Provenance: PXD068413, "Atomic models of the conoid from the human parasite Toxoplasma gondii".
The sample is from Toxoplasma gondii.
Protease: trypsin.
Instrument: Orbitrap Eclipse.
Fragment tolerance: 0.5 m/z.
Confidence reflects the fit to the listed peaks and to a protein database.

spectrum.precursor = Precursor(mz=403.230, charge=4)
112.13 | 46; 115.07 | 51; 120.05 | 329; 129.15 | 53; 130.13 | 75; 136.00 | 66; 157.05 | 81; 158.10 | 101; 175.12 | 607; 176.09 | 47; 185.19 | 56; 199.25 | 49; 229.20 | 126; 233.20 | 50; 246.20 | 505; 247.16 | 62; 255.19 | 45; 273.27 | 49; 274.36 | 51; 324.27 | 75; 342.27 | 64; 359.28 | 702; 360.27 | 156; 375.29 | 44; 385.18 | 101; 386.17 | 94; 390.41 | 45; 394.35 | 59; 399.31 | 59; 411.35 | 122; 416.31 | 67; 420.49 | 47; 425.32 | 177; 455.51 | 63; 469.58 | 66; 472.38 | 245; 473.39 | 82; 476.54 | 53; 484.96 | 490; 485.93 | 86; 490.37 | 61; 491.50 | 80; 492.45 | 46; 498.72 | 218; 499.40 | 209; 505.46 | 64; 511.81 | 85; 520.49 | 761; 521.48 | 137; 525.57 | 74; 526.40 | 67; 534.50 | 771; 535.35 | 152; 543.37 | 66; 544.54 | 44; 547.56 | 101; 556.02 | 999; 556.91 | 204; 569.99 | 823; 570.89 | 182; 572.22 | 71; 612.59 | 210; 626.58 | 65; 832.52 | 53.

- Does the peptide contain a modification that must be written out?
  No, none.

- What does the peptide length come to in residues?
  Residue count: 13.

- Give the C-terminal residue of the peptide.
  Arginine, written R.

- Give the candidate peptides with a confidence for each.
  #1 ERFRPYFAALLAR - 99%

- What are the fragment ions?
    175.12 y1 +R
  246.20 y2 +A
  359.28 y3 +L
  472.38 y4 +L
  543.37 y5 +A
  425.32 b6++
  498.72 b7++ +F
  534.50 b8++ +A
  569.99 b9++ +A
  626.58 b10++ +L
  157.05 y1-H2O
  158.10 y1-NH3
  229.20 y2-NH3
  342.27 y3-NH3
  120.05 imm F
  136.00 imm Y
  360.27 y3 isotope
  473.39 y4 isotope

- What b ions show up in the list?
  b6, b7, b8, b9 and b10.

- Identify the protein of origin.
  Uncharacterized protein (TGME49_266630, A0A125YLZ6), residues 471 to 483.

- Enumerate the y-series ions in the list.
  y1, y2, y3, y4 and y5.

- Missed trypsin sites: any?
  Missed cleavage count: 1; located after R2.